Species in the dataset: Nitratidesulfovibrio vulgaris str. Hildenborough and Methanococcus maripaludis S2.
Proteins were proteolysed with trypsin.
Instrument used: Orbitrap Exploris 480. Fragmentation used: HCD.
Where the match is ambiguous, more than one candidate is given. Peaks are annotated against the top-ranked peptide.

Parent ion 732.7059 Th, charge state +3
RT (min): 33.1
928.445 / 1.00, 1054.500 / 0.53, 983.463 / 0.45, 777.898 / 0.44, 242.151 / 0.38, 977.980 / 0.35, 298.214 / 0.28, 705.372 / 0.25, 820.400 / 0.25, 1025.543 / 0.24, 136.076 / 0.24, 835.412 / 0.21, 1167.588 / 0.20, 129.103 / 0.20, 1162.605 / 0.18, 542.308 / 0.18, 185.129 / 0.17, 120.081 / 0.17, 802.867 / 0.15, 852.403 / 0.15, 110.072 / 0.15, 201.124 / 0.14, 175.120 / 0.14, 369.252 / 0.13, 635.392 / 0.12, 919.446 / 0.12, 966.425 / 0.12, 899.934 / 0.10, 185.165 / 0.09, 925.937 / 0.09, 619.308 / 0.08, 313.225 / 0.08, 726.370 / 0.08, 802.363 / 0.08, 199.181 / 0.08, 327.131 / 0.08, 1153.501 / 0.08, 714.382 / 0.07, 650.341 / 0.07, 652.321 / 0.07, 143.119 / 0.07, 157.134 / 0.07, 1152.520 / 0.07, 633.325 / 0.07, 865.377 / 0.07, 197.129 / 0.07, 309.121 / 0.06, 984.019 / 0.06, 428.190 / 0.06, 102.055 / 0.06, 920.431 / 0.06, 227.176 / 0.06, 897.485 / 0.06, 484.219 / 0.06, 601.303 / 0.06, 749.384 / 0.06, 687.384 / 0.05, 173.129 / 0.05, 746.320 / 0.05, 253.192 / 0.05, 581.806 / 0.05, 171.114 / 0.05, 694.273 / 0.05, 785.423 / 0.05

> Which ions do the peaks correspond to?
y1 +R = 175.120, y5 = 635.392, y7 +FD = 897.485, y9 +GA = 1025.543, y10 +H = 1162.605, y10^2 = 581.806, y11^2 +H = 650.341, y13^2 +PT = 749.384, y14^2 +G = 777.898, y15^2 +D = 835.412, y16^2 +E = 899.934, y17^2 +G = 928.445, y18^2 +V = 977.980, y18^3 = 652.321, b3 +AGL = 242.151, y17-18^2 = 919.446, int(GL-28) = 143.119, int(GL) = 171.114, int(LS-28) = 173.129, int(LS) = 201.124, imm(E) = 102.055, imm(H) = 110.072, imm(F) = 120.081

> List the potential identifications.
AGLVGEDGPTHHGAFDLSFLR
Confidence: firm, 99%
Other possibilities: none